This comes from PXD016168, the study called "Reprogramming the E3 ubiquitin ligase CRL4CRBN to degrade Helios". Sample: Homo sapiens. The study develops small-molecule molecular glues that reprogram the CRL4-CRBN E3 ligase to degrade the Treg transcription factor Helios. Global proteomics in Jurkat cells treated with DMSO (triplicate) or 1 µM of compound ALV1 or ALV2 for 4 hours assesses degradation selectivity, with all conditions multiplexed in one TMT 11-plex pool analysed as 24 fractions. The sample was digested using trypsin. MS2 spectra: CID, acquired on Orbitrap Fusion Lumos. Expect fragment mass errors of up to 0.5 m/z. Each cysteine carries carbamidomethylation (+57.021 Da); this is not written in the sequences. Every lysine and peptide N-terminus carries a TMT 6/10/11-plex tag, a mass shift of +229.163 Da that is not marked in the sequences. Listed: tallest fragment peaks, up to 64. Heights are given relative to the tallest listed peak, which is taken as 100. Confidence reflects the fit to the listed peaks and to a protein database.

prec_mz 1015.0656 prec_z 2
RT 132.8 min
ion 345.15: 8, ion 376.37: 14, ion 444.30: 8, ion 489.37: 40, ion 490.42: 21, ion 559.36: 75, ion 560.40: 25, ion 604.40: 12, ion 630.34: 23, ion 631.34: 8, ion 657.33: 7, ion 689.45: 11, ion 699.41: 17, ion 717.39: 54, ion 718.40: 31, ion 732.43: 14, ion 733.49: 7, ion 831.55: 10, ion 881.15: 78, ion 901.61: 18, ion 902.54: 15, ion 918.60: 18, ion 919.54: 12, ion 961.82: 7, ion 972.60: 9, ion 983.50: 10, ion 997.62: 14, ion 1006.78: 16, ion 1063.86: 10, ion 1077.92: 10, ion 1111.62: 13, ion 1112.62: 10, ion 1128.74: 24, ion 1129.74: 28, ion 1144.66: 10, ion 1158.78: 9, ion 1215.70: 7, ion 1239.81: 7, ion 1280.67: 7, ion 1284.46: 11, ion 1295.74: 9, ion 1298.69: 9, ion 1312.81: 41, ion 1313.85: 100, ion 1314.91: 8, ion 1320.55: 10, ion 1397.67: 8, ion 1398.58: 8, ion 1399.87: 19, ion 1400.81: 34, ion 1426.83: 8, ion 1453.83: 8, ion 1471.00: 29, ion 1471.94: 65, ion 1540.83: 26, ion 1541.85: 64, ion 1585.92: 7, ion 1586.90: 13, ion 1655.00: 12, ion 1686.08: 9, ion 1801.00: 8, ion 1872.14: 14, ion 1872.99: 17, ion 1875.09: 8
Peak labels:
* 376.37 = y1 +K
* 489.37 = y2 +L
* 604.40 = y3 +D
* 732.43 = y4 +Q
* 831.55 = y5 +V
* 918.60 = y6 +S
* 1128.74 = y8 +PL
* 1215.70 = y9 +S
* 1312.81 = y10 +P
* 657.33 = y10^2
* 1399.87 = y11 +S
* 1471.00 = y12 +A
* 1585.92 = y13 +D
* 345.15 = b1 +D
* 444.30 = b2 +V
* 559.36 = b3 +D
* 630.34 = b4 +A
* 717.39 = b5 +S
* 1111.62 = b9
* 1540.83 = b13
* 1295.74 = y10-NH3
* 1453.83 = y12-NH3
* 699.41 = b5-H2O
* 1280.67 = b11-NH3
* 689.45 = a5
* 901.61 = y6-NH3 or b7
* 560.40 = b3 iso1
* 631.34 = b4 iso1
* 718.40 = b5 iso1
* 733.49 = y4 iso1
* 919.54 = y6 iso1
* 1112.62 = b9 iso1
Ranked matches:
* DVDASPSPLSVQDLK, probability 0.99
Mods: only the fixed ones | Formula: C83[13C]8H151N19[15N]2O30 | Theoretical neutral mass: 2028.1145 Da | Backbone bonds with an ion: 13 of 14 | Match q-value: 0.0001